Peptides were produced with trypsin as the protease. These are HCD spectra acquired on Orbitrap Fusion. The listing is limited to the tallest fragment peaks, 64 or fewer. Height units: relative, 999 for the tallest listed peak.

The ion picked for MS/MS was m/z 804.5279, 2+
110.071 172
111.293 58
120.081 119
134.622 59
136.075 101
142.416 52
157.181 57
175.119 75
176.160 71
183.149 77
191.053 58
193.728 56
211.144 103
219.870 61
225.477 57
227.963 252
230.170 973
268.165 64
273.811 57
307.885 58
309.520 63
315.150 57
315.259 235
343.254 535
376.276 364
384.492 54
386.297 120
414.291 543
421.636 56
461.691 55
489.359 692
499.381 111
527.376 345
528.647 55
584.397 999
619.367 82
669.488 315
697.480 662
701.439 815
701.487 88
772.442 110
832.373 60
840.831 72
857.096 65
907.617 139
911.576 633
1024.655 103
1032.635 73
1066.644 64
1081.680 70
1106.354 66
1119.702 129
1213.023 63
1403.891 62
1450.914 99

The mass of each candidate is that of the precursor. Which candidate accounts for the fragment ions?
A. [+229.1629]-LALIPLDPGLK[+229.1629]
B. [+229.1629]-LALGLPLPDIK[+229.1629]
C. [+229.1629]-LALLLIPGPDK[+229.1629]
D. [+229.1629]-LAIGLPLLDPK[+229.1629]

Answer: B, [+229.1629]-LALGLPLPDIK[+229.1629].

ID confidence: firm
Ion assignments:
b4	584.397
intact tag	230.170
y4	701.439
y2	489.359
b5	697.480
y6	911.576
b2	414.291
b1	343.254
y1	376.276
b3	527.376
a5	669.488
a1	315.259
b7	907.617
b9	1119.702
a2	386.297
a3	499.381
y7	1024.655
internal LP	211.144
internal LP-CO	183.149
y8	1081.680
internal GLP	268.165